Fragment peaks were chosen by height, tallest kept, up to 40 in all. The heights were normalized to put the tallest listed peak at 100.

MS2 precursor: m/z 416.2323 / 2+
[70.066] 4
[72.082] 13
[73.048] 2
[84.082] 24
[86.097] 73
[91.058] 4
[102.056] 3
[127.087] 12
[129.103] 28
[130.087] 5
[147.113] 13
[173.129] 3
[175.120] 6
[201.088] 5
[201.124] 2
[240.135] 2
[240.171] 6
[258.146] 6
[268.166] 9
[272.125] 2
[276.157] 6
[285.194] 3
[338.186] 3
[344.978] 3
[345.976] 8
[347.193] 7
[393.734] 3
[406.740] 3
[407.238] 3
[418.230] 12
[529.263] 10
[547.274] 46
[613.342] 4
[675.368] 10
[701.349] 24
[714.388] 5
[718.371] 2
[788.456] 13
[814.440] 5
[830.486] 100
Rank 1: LK[Carbamyl]EAAEK [75%]; alternatively [Carbamyl]-LKEAAEK [15%]
Too few site-determining ions to place the modification firmly.
Peaks accounted for for the first candidate: 84.082 = imm. K-NH3 | 86.097 = imm. L/I | 102.056 = imm. E | 129.103 = y1-H2O | 130.087 = y1-NH3 | 147.113 = y1 | 201.088 = int(EA) | 258.146 = y2-H2O | 268.166 = b2-NH3 | 272.125 = int(EAA) | 276.157 = y2 | 285.194 = b2 | 347.193 = y3 | 418.230 = y4 | 529.263 = y5-H2O | 547.274 = y5 | 701.349 = y6-NH3 | 718.371 = y6

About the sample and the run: Organism of origin: Enterobacter cloacae. Experimental condition: strain: ATCC 23355; material: cell lysate; extract: streptavidin enrichment of click-labelled proteins. Protease: trypsin. Which instrument? Q Exactive Plus. Processing: isotope clusters collapsed and converted to charge 1; other peaks left as measured.